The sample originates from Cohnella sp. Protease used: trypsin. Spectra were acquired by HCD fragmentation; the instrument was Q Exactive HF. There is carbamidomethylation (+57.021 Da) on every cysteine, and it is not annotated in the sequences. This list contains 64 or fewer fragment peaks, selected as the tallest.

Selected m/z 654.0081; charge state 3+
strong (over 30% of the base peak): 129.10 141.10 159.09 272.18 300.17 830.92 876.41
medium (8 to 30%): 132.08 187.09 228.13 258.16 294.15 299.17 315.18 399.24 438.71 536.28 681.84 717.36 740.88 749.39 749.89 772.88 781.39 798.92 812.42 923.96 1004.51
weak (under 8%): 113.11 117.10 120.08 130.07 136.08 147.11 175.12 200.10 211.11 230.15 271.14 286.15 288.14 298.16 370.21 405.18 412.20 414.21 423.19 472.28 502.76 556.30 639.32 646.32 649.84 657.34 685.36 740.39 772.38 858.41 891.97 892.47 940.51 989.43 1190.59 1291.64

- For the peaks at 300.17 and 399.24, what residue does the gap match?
  The difference is 99.07, which corresponds to valine (V), residue mass 99.07.

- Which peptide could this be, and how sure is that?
  IWVQAATWKPGADIEM(+15.99)K (99%)

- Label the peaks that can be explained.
  147.11	y1
294.15	y2
423.19	y3
536.28	y4
876.41	y8
438.71	y8^2
1004.51	y9
502.76	y9^2
1190.59	y10
1291.64	y11
646.32	y11^2
681.84	y12^2
717.36	y13^2
781.39	y14^2
830.92	y15^2
923.96	y16^2
300.17	b2
399.24	b3
129.10	y1-H2O
230.15	y2-CH4SO
405.18	y3-H2O
472.28	y4-CH4SO
812.42	y8-CH4SO
858.41	y8-H2O
940.51	y9-CH4SO
649.84	y12-CH4SO^2
685.36	y13-CH4SO^2
749.39	y14-CH4SO^2
772.38	y14-H2O^2
772.88	y14-NH3^2
798.92	y15-CH4SO^2
891.97	y16-CH4SO^2
272.18	a2
200.10	int QA
228.13	int VQ
258.16	int WV-CO
271.14	int QAA
286.15	int WV
288.14	int TW
299.17	int VQA
315.18	int WK
370.21	int VQAA
414.21	int WVQ
159.09	immonium W
749.89	y14-CH4SO^2 13C
892.47	y16-CH4SO^2 13C

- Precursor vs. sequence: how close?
  The calculated m/z comes out at 654.0047, for an error of +5.1 ppm.

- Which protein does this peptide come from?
  ABC transporter substrate-binding protein (KB449_19570, A0ABT6TMN1, Cohnella hashimotonis), residues 328 to 344.

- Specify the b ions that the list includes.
  b2 and b3.

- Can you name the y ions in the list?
  y1, y2, y3, y4, y8, y9, y10, y11, y12, y13, y14, y15 and y16.